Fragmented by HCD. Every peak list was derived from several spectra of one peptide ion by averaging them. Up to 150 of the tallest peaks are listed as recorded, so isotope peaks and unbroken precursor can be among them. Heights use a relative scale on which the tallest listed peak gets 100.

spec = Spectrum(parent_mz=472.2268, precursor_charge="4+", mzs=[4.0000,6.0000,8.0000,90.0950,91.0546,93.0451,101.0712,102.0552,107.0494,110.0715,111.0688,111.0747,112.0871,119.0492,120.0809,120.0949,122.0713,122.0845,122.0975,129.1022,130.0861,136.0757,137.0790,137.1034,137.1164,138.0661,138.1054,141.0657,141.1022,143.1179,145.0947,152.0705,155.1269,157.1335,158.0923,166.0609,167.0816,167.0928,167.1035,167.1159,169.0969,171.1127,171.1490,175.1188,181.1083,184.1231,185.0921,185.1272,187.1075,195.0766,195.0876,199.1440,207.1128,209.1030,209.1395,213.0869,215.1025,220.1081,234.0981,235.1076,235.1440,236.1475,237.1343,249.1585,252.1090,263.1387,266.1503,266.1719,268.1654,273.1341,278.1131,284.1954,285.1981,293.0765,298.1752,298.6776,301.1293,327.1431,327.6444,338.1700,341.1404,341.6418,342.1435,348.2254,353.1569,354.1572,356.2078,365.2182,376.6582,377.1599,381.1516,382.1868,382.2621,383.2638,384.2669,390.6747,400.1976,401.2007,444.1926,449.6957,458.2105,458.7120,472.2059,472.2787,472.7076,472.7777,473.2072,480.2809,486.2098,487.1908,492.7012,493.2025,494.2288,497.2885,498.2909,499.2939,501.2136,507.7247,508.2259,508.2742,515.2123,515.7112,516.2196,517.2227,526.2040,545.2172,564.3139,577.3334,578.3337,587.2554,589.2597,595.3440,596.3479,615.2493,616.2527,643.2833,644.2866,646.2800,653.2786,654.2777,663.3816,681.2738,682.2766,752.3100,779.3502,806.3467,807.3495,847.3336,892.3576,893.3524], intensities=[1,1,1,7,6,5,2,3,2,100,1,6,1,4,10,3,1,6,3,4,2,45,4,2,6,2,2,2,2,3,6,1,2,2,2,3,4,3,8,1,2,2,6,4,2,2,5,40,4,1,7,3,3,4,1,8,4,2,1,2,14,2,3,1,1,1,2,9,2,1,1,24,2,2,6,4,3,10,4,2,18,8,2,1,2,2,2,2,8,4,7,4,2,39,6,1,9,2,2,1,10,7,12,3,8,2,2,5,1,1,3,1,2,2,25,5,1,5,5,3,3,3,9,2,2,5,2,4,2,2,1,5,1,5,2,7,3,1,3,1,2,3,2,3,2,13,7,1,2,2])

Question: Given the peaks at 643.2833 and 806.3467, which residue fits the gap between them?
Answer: The gap equals 163.0634 and corresponds to tyrosine (Y), which has a residue mass of 163.0633.

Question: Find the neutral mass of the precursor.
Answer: Take the m/z, subtract 1.00728, multiply what remains by 4, and you get 1884.878 Da.

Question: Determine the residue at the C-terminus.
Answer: R, that is, arginine.

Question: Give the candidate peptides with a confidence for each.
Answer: YVHGGEYHAYNPDVVR[Label:13C(6)15N(4)]
Confidence: 0.99
Competing matches: none close

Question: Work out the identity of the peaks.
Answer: y(1)+ = 185.13, y(2)+ = 284.20, y(3)+ = 383.26, y(4)+ = 498.29, y(5)+ = 595.34, y(5)++ = 298.18, b(2)+ = 263.14, b(3)+ = 400.20, b(6)+ = 643.28, b(7)+ = 806.35, b(9)++ = 507.72, b(10)++ = 589.26, b(11)++ = 646.28, y(1)-H2O+ = 167.12, y(4)-H2O+ = 480.28, y(5)-H2O+ = 577.33, b(3)-H2O+ = 382.19, b(4)-H2O++ = 220.11, a(2)+ = 235.14, internal HG-CO = 167.09, internal VV-CO = 171.15, internal HA-CO = 181.11, internal PD-CO = 185.09, internal DV-CO = 187.11, internal HG = 195.09, internal VV = 199.14, internal AY-CO = 207.11, internal HA = 209.10, internal VH-CO = 209.14, internal PD = 213.09, internal DV = 215.10, internal AY = 235.11, internal VH = 237.13, internal HGG = 252.11, internal YH-CO = 273.13, internal YN = 278.11, internal YH = 301.13, internal HGGE = 381.15, internal HAYN = 486.21, internal GEYH = 487.19, internal EYHA = 501.21, immonium E = 102.06, immonium H = 110.07, immonium Y = 136.08, immonium H iso1 = 111.07, immonium Y iso1 = 137.08, a(2)+ iso1 = 236.15, y(2)+ iso1 = 285.20, y(5)++ iso1 = 298.68, y(3)+ iso1 = 384.27, b(3)+ iso1 = 401.20, y(4)+ iso1 = 499.29, b(9)++ iso1 = 508.23, y(5)-H2O+ iso1 = 578.33, y(5)+ iso1 = 596.35, b(6)+ iso1 = 644.29, b(7)+ iso1 = 807.35